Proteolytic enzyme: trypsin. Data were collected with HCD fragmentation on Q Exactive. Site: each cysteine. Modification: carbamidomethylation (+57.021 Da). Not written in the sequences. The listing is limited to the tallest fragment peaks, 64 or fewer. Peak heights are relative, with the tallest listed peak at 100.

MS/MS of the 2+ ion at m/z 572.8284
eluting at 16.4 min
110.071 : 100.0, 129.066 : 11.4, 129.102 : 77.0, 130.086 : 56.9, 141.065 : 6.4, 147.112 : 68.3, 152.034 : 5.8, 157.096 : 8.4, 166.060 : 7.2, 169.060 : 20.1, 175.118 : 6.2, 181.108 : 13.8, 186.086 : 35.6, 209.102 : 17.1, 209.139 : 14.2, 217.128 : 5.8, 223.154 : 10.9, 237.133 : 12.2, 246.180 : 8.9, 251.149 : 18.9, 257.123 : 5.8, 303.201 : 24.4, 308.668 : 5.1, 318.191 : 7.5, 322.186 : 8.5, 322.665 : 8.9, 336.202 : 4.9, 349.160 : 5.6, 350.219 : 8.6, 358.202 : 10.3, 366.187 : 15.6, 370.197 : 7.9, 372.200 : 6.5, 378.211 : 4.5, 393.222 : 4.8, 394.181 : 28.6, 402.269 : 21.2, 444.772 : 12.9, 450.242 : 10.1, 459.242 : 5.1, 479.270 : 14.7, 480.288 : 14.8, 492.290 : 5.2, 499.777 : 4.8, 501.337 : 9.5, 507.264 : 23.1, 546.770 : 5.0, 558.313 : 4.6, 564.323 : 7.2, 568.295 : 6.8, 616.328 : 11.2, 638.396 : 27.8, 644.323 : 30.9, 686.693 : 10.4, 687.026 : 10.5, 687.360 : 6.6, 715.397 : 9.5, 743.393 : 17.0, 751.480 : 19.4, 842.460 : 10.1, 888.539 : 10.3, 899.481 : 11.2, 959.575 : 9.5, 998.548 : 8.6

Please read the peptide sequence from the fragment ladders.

The precursor is at m/z 572.8284, its charge is 2+, and its neutral mass is 1143.642 Da.

y series, C-terminal residue first, counted from water plus a proton (19.018):
y1 147.112: +128.094 = K
y2 246.180: +99.068 = V
y3 303.201: +57.021 = G
y4 402.269: +99.068 = V
y5 501.337: +99.068 = V
y6 638.396: +137.059 = H
y7 751.480: +113.084 = L/I
y8 888.539: +137.059 = H
y9 959.575: +71.036 = A
End of the y ladder to MH+: 185.07 = a gap consistent with A + N, or G + Q

Reading from the N-terminal end, the b series starts at a proton (1.007):
b2 186.086: +185.079 = a gap consistent with A + N, or G + Q
b3 257.123: +71.037 = A
b4 394.181: +137.058 = H
b5 507.264: +113.083 = L/I
b6 644.323: +137.059 = H
b7 743.393: +99.070 = V
b8 842.460: +99.067 = V
b9 899.481: +57.021 = G
b10 998.548: +99.067 = V
From: last b ion; to: whole peptide (MH+ - H2O); difference: 128.09 = K

That gives (185.079 Da)AHLHVVGVK; these steps do not settle the rest. Read L as L or I.

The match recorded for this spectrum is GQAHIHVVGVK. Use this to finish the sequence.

185.079: GQ, 185.080 by calculation
Peptide mass: 1143.651 Da (calculated).

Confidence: almost certain
Annotated peaks: y1 (147.112); y2 (246.180); y3 (303.201); y4 (402.269); y5 (501.337); y6 (638.396); y7 (751.480); y8 (888.539); y8++ (444.772); y9 (959.575); y9++ (480.288); b2 (186.086); b3 (257.123); b4 (394.181); b5 (507.264); b6 (644.323); b6++ (322.665); b7 (743.393); b7++ (372.200); b8 (842.460); b9 (899.481); b9++ (450.242); b10 (998.548); b10++ (499.777); y1-H2O (129.102); y1-NH3 (130.086); b2-NH3 (169.060); a4 (366.187); a5 (479.270); a6 (616.328); a7 (715.397); precursor-NH3++ (564.323); int VG (157.096); int AH-CO (181.108); int AH (209.102); int HV-CO (209.139); int HI-CO (223.154); int HV (237.133); int HI (251.149); int AHI (322.186); int HVV (336.202); int IHV (350.219); int HVVG (393.222); int AHIH (459.242); H immonium (110.071)